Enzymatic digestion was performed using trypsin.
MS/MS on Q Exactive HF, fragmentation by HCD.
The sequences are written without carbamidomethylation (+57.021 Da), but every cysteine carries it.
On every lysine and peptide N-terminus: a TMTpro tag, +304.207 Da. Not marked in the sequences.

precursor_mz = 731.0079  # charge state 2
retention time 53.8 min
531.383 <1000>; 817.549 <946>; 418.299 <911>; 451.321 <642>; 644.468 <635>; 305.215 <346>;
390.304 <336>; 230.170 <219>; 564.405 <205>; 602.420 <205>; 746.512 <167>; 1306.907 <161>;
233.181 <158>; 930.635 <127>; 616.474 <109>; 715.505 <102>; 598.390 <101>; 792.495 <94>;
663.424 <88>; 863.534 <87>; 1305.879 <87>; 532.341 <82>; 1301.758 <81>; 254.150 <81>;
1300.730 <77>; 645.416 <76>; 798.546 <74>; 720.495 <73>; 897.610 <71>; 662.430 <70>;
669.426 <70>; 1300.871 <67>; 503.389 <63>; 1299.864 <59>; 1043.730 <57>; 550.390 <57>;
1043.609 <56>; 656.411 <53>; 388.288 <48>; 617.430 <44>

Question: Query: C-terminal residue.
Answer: Lysine, symbol K.

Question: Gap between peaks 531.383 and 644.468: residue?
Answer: For a gap of 113.085, the match is leucine or isoleucine (L/I), with residue mass 113.084.

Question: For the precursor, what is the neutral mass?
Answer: A neutral mass of 1460.001 Da follows from (m/z − 1.00728) × 2.

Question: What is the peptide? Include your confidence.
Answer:
1. LLLPGVIK (99%)

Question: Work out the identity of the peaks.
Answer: b2 531.383; y5 817.549; b1 418.299; y1 451.321; b3 644.468; cleaved tag 305.215; a1 390.304; y2 564.405; y6 930.635; a3 616.474; PGV internal 254.150; b5 798.546; y4 720.495; b6 897.610; a2 503.389
Apparently also in the isolation window: IGGIFAFK/2 at m/z 730.96, with b3 532.341; y2 598.390; y3 669.426; b5 792.495; b6 863.534